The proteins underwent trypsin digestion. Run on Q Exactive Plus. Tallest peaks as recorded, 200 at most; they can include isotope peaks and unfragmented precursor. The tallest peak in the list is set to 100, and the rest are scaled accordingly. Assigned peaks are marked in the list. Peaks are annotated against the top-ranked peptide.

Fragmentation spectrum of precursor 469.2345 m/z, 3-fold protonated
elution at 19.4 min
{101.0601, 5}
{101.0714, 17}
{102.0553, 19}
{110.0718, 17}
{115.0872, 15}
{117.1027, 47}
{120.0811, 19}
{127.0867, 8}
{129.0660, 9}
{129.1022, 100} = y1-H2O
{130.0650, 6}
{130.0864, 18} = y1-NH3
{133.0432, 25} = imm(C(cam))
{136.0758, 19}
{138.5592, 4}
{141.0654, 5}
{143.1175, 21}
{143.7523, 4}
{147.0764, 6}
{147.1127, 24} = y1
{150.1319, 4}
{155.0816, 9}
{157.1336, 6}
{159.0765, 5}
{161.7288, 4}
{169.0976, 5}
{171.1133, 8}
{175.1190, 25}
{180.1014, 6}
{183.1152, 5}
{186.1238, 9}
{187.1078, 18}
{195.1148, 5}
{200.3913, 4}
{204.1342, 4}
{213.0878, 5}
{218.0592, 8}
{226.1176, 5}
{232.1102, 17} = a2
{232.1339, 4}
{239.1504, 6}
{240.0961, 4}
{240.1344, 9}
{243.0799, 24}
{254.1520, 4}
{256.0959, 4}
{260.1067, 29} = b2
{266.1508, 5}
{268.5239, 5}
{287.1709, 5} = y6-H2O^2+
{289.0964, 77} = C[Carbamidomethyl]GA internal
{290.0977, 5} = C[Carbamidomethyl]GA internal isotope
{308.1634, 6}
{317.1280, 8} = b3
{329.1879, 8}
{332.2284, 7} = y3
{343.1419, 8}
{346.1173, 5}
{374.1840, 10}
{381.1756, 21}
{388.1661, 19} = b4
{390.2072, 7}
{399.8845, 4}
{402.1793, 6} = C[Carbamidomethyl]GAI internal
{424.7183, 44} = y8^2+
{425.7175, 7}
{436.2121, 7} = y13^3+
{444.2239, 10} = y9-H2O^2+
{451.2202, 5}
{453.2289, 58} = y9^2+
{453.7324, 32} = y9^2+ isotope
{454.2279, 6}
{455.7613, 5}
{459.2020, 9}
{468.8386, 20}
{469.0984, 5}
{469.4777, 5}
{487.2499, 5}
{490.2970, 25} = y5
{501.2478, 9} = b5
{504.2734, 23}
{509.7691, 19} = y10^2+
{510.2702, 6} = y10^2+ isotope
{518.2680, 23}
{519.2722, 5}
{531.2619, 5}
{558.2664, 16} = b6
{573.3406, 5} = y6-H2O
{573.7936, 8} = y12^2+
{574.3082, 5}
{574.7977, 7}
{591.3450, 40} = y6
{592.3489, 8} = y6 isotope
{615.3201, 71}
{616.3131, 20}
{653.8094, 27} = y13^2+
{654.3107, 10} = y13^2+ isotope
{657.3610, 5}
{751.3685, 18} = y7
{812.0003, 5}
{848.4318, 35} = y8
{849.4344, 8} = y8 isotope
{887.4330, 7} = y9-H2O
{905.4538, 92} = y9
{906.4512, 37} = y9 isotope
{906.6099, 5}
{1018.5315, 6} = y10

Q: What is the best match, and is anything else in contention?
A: VC[Carbamidomethyl]GAIGPC[Carbamidomethyl]TGTGKK
Confidence in the match: high